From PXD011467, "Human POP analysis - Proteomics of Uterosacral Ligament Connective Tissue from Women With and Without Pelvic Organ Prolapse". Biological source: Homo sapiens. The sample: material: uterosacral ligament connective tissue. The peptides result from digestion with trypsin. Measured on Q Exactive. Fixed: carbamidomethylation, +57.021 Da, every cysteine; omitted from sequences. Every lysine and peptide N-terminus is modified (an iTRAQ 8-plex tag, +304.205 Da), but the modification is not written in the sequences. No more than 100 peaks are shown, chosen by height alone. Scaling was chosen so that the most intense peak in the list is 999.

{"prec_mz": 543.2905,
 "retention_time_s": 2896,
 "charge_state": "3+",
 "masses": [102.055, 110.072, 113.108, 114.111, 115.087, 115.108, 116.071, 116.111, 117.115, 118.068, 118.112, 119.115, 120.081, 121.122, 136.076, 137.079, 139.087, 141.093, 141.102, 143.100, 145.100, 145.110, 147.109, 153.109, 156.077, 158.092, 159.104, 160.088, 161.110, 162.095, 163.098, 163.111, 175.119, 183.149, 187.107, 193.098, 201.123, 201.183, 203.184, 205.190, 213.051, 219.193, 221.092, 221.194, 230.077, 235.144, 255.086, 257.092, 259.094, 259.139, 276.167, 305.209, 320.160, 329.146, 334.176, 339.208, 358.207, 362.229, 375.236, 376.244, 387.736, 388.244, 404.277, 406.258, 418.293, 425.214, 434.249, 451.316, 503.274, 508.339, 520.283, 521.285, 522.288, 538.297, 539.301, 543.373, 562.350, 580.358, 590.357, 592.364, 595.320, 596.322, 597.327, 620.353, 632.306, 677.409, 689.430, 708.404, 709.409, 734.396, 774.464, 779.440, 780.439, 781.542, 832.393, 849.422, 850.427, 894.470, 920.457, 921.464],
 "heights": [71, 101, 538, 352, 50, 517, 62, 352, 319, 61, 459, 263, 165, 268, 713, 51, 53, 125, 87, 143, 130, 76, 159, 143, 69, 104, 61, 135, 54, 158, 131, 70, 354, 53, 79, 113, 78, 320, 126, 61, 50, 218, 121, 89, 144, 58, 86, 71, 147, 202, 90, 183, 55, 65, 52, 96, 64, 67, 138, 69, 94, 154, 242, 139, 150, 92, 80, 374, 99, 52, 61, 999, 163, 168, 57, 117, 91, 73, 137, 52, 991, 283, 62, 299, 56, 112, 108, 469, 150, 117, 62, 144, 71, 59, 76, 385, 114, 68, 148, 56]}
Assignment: TDVNDALGYVTR
Confidence: 0.99
PTMs: only the fixed ones
Theoretical neutral mass: 1626.8520 Da
Precursor error: -1.4 ppm
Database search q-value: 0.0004
Source protein: Collagen alpha-1(VI) chain (COL6A1, P12109)
Neutral mass: 1626.850 Da
Order not fixed by the main ion series: none
Peaks accounted for: tag reporter 113.11, tag reporter 114.11, tag reporter 115.11, tag reporter 116.11, tag reporter 117.12, tag reporter 118.11, tag reporter 119.12, tag reporter 121.12, immonium Y 136.08, immonium Y iso1 137.08, y1-NH3 158.09, y1 175.12, GY-CO internal 193.10, VT internal 201.12, GY internal 221.09, ND internal 230.08, y2-NH3 259.14, y2 276.17, GYV internal 320.16, DVN internal 329.15, LGY internal 334.18, y3-NH3 358.21, y3 375.24, b1 406.26, b2-H2O 503.27, y4-H2O 520.28, b2 521.29, b2 iso1 522.29, y4 538.30, y4 iso1 539.30, a3 592.36, y5 595.32, y5 iso1 596.32, y5 iso2 597.33, b3 620.35, y6 708.40, y6 iso1 709.41, b4 734.40, y7 779.44, y7 iso1 780.44, b5-NH3 832.39, b5 849.42, b5 iso1 850.43, y8 894.47, b6 920.46, b6 iso1 921.46